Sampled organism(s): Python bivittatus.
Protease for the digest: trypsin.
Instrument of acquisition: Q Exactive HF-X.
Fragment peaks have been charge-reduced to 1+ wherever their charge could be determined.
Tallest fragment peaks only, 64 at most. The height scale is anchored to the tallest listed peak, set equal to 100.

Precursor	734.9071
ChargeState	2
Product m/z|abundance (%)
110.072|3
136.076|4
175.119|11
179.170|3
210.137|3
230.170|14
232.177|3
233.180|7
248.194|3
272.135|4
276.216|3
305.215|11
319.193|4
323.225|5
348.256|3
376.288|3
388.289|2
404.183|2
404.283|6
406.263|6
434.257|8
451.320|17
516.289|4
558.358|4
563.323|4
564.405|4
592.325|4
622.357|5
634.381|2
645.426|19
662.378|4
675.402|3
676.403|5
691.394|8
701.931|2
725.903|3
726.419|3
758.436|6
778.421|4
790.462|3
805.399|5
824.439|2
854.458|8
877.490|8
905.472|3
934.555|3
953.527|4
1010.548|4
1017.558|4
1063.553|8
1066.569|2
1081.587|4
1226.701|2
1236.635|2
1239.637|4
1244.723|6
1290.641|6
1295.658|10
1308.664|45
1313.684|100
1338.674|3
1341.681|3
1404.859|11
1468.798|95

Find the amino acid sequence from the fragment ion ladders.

Taking the precursor at m/z 734.9071 with its charge of 2+, we get a neutral mass of 1467.800 Da.

For the y series, read from the C-terminus and start from water plus a proton (19.018):
y1 175.119: +156.101 = R
y? 516.289: +341.170 = a stretch of undetermined residues
y? 778.421: +262.132 = a gap that may be V + Y (this step gives no order)
y? 877.490: +99.069 = V
y? 1063.553: +186.063 = a gap that may be W, or A + D, or E + G (this step gives no order)
Subtracting the last y ion from MH+: 405.25 = T with the terminal +304.21

b series, N-terminal residue first, counted from a proton (1.007):
b1 406.263: +405.256 = T with the terminal +304.21
b? 592.325: +186.062 = a gap that may be W, or A + D, or E + G (this step gives no order)
b? 691.394: +99.069 = V
b? 854.458: +163.064 = Y
b? 953.527: +99.069 = V
b? 1010.548: +57.021 = G
b? 1081.587: +71.039 = A
(MH+ - H2O) less the final b ion: 369.21 = a stretch of undetermined residues

Joining the ladders at b 1081.587 and y 175.119: 213.11 = a gap that may be G + R, or N + V (this step gives no order)

Putting the steps together: [TMTpro]-T<186.062>VYVGA<213.11>R. This is not a full sequence.

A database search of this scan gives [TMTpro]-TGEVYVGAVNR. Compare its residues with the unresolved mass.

186.062 Da is GE, whose residues add up to 186.064.
213.11 Da is VN, whose residues add up to 213.111.
The peptide's calculated mass is 1467.801 Da.

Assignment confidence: 99%
Fragment assignments: 136.076 [Y immonium]; 175.119 [y(1)]; 272.135 [y(2)-NH3]; 305.215 [tag ion]; 406.263 [b(1)]; 516.289 [y(5)]; 592.325 [b(3)]; 691.394 [b(4)]; 725.903 [p-H2O++]; 778.421 [y(7)]; 854.458 [b(5)]; 877.490 [y(8)]; 953.527 [b(6)]; 1010.548 [b(7)]; 1063.553 [y(10)]; 1081.587 [b(8)]; 1468.798 [p]